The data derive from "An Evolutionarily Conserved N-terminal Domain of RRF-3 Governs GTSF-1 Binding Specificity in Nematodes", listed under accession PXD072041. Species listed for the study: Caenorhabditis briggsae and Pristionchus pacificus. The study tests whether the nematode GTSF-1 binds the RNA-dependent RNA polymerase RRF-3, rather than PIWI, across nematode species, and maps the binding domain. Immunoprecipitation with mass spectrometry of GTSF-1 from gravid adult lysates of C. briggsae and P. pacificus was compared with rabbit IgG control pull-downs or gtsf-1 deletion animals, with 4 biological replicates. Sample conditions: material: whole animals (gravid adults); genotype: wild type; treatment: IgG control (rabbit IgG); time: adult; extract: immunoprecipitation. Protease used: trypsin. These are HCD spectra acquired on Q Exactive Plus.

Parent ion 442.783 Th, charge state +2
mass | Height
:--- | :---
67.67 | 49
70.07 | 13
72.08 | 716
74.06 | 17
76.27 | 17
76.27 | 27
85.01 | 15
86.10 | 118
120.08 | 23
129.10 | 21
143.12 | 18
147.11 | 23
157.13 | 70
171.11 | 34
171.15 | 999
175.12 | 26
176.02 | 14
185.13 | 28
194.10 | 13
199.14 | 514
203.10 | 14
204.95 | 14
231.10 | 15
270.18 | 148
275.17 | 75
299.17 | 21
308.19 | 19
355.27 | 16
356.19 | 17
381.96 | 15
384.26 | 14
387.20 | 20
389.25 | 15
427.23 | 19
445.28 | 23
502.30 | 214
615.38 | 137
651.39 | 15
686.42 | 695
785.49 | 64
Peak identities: 72.08 is imm(V), 86.10 is imm(L/I), 129.10 is y1-18, 143.12 is internal VA-28, 147.11 is y1, 157.13 is internal AI-28, 171.11 is internal VA, 171.15 is a2, 185.13 is internal AI, 199.14 is b2, 270.18 is b3, 275.17 is y3, 299.17 is internal AIGG, 308.19 is y7^2, 445.28 is y5, 502.30 is y6, 615.38 is y7, 686.42 is y8, 785.49 is y9
Potential peptides:
* VVAIGGIGAK 99%
Elemental formula: C40H73N11O11
Calculated mass: 883.5491 Da
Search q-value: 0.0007
Order taken from the database: G6-I7, G8-A9